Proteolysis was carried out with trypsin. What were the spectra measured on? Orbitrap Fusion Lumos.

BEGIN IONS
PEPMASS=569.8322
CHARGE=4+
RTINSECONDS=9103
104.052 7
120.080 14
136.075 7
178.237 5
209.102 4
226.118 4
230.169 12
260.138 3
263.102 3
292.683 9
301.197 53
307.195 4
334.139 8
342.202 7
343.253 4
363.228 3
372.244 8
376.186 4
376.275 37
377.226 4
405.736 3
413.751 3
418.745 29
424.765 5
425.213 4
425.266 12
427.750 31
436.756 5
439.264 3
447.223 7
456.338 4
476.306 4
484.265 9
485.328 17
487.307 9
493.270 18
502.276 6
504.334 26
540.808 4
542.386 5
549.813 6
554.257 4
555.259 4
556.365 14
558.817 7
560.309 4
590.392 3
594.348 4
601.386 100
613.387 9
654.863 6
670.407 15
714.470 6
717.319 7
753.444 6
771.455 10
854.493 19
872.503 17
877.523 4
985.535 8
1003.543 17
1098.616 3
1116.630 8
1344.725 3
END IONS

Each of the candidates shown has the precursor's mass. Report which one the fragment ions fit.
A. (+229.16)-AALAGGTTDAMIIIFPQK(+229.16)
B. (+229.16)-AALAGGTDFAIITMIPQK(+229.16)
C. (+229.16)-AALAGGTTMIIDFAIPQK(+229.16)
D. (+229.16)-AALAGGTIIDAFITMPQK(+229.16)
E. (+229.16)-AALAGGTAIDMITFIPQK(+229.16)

C; (+229.16)-AALAGGTTMIIDFAIPQK(+229.16).

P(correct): 0.99
Assigned peaks: 104.052 = immonium M; 120.080 = immonium F; 226.118 = int. PQ; 230.169 = whole tag; 263.102 = int. DF; 292.683 = y3-NH3(2+); 301.197 = y3(2+); 334.139 = int. DFA; 342.202 = int. IID; 372.244 = b2; 376.186 = int. IDF; 376.275 = y1; 447.223 = int. TTMI; 485.328 = b3; 487.307 = y2-NH3; 504.334 = y2; 556.365 = b4; 601.386 = y3; 613.387 = b5; 670.407 = b6; 714.470 = y4; 771.455 = b7; 854.493 = b8-H2O; 872.503 = b8; 985.535 = b9-H2O; 1003.543 = b9; 1098.616 = b10-H2O; 1116.630 = b10; 1344.725 = b12